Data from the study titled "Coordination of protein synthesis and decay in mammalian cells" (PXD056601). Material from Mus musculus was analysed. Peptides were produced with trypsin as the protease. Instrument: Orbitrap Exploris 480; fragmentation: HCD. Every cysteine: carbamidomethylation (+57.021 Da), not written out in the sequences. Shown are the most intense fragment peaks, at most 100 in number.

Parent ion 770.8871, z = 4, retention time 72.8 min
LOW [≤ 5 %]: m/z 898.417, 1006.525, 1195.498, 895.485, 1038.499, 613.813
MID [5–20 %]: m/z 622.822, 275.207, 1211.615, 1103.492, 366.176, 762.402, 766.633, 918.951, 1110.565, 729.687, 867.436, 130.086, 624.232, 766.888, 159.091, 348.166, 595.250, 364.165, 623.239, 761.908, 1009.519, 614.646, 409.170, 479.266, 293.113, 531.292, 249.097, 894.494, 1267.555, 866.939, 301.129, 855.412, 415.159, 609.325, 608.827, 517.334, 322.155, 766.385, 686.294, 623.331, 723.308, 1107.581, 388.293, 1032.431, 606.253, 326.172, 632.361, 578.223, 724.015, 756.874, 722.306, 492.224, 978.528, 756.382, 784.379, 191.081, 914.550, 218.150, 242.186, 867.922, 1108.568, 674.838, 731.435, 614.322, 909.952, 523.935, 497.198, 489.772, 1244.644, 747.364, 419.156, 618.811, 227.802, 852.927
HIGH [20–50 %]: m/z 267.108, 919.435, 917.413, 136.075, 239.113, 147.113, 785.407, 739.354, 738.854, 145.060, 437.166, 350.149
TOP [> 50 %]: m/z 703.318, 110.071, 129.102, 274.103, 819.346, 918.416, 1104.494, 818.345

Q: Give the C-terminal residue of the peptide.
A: K = lysine.

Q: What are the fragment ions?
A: [(147.113, "y1 +K"), (275.207, "y2 +K"), (388.293, "y3 +I"), (517.334, "y4 +E"), (632.361, "y5 +D"), (731.435, "y6 +V"), (894.494, "y7 +Y"), (1009.519, "y8 +D"), (1110.565, "y9 +T"), (1211.615, "y10 +T"), (674.838, "y11++ +H"), (756.382, "y12++ +Y"), (918.951, "y15++ +PID"), (267.108, "b2 +HE"), (366.176, "b3 +V"), (479.266, "b4 +L"), (1006.525, "b9"), (1107.581, "b10 +T"), (1244.644, "b11 +H"), (622.822, "b11++"), (785.407, "b14++ +PID"), (523.935, "b14+++"), (866.939, "b15++ +Y"), (729.687, "b19+++"), (855.412, "b22+++ +YVD"), (898.417, "b23+++ +E"), (129.102, "y1-H2O"), (130.086, "y1-NH3"), (747.364, "y12-H2O++"), (909.952, "y15-H2O++"), (249.097, "b2-H2O"), (348.166, "b3-H2O"), (613.813, "b11-H2O++"), (239.113, "a2"), (766.385, "parent-H2O++++"), (766.633, "parent-NH3++++"), (326.172, "internal-PID"), (110.071, "immonium H"), (136.075, "immonium Y"), (766.888, "parent-NH3++++ isotope"), (867.436, "b15++ isotope")]

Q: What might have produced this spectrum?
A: {"HEVLKENGVTHPIDYHTTDYVDEIKK": "near certain, 99%"}
Another precursor seems to contribute: SGEYWVDPNQGCK, 2+, precursor 770.33. Ions: b2 145.060, b3 274.103, y3 364.165, b4 437.166, y4 492.224, y6 703.318, y7 818.345, y8 917.413, y9 1103.492